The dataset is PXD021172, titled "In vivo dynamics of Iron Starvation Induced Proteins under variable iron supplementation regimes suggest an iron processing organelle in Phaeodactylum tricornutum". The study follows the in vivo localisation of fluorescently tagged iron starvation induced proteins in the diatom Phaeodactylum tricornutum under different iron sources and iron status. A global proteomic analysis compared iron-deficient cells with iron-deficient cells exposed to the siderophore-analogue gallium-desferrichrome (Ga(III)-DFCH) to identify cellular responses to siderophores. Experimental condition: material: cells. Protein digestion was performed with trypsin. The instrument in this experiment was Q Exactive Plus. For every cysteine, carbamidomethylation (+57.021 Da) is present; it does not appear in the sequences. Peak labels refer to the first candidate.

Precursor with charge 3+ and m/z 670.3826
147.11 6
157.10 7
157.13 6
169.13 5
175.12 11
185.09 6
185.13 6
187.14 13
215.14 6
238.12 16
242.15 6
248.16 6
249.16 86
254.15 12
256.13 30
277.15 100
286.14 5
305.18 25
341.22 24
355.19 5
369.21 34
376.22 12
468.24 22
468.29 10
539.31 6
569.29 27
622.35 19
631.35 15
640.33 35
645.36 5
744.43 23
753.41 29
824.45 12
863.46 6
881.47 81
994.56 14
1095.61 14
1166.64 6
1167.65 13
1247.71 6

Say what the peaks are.
y1 147.11 | PS-28 internal 157.10 | AI-28 internal 157.13 | PS internal 185.09 | AI internal 185.13 | TL-28 internal 187.14 | TL internal 215.14 | PSA-18 internal 238.12 | LGA internal 242.15 | y2 248.16 | a2 249.16 | PSA internal 256.13 | b2 277.15 | y3 305.18 | VPSA internal 355.19 | PSAI internal 369.21 | b3 376.22 | y4 468.24 | y5 569.29 | b6 631.35 | y6 640.33 | b7 744.43 | y7 753.41 | y8 824.45 | y9-18 863.46 | y9 881.47 | y10 994.56 | y11 1095.61 | y12 1166.64

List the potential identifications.
IYVPSAIVATLGALATYGTK
Chance of being right: 99%

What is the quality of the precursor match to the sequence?
The mass error is +0.7 ppm, as the calculated m/z is 670.3821.

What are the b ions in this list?
b2, b3, b6 and b7.

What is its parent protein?
3-oxo-5-alpha-steroid 4-dehydrogenase C-terminal domain-containing protein (PTTT1_LOCUS8830, A0A8J9T772), residues 69 to 88.